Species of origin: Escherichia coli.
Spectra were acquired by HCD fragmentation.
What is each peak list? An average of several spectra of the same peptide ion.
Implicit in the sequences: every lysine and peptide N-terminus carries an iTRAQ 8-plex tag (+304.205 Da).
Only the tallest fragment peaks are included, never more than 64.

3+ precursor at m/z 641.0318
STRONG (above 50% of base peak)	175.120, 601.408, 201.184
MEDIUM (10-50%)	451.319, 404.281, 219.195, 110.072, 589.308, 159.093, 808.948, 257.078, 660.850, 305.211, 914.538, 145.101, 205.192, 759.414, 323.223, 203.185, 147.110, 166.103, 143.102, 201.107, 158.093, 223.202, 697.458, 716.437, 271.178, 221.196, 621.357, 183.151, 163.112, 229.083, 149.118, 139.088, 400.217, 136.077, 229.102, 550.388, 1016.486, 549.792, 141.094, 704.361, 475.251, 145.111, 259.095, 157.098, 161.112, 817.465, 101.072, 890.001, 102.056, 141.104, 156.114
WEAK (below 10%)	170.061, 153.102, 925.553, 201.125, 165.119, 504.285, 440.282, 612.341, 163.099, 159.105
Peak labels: 102.056 immonium E | 158.093 y1-17 | 175.120 y1 | 271.178 y2-17 | 305.211 tag ion | 404.281 b1 | 504.285 b6^2+ | 601.408 y5 | 621.357 y11^2+ | 660.850 b9^2+ | 704.361 b10^2+ | 716.437 y6 | 759.414 y13^2+ | 808.948 b12-17^2+ | 914.538 y8
Top candidate: VFEGNRPTN[+0.9840]SILLR [0.99]
Matched intensity: 34% | Source protein: Glucose-6-phosphate isomerase (pgi, P0A6T1) | Position in protein: 462-475